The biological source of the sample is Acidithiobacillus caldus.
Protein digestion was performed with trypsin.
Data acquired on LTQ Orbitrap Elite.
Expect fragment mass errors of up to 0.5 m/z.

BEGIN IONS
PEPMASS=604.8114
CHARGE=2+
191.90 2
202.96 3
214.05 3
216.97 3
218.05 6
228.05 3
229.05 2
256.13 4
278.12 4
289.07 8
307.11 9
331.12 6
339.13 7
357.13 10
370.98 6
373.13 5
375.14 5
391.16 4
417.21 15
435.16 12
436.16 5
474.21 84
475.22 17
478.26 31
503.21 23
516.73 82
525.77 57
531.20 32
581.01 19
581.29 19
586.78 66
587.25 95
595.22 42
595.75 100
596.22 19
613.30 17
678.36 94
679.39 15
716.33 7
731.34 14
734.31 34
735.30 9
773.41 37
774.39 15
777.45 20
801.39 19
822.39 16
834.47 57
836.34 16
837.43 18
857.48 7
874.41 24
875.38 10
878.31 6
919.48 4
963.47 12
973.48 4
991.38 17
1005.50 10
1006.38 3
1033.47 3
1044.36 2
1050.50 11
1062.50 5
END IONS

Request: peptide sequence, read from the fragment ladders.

The neutral mass calculated from the precursor m/z 604.8114 and charge 2+ is 1207.608 Da.

y series, read from the C-terminus, beginning at water plus a proton (19.018):
y 331.12: +312.10 = tentatively R + R
y 478.26: +147.14 = F
y 678.36: +200.10 = perhaps A + E, or L/I + S, or T + V (order unknown)
y 777.45: +99.09 = V
y 834.47: +57.02 = G
y 963.47: +129.00 = E
y 1050.50: +87.03 = S
Subtract the last y ion from the whole peptide (MH+): 158.12 = perhaps A + S, or G + T (order unknown)

b ladder, read from the N-terminal end, beginning with a proton (1.007):
b 375.14: +374.13 = a gap that this step does not resolve
b 531.20: +156.06 = perhaps R, or G + V (order unknown)
b 731.34: +200.14 = perhaps A + E, or L/I + S, or T + V (order unknown)
b 878.31: +146.97 = F
b 991.38: +113.07 = L/I
b 1062.50: +71.12 = A
Delta (MH+ - H2O - last b): 128.10 = K/Q

These singly charged ions give only part of the sequence: <gap 158.12>SEGV<gap 200.14>FLA(K/Q). Mass does not tell L from I, so L stands for either.

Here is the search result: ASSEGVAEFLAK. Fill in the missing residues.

Gap 158.12 -> AS (158.069)
Gap 200.14 -> AE (200.080)
Whole peptide: calculated 1207.608 Da, measured 1207.608.

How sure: firm
Labelled peaks:
228.05  b3-H2O
331.12  y3
357.13  b4-H2O
375.14  b4
478.26  y4
503.21  a6
525.77  y10++
531.20  b6
595.75  precursor-H2O++
678.36  y6
679.39  y6 M+1
731.34  b8
777.45  y7
834.47  y8
878.31  b9
963.47  y9
973.48  b10-H2O
991.38  b10
1033.47  y10-NH3
1050.50  y10
1062.50  b11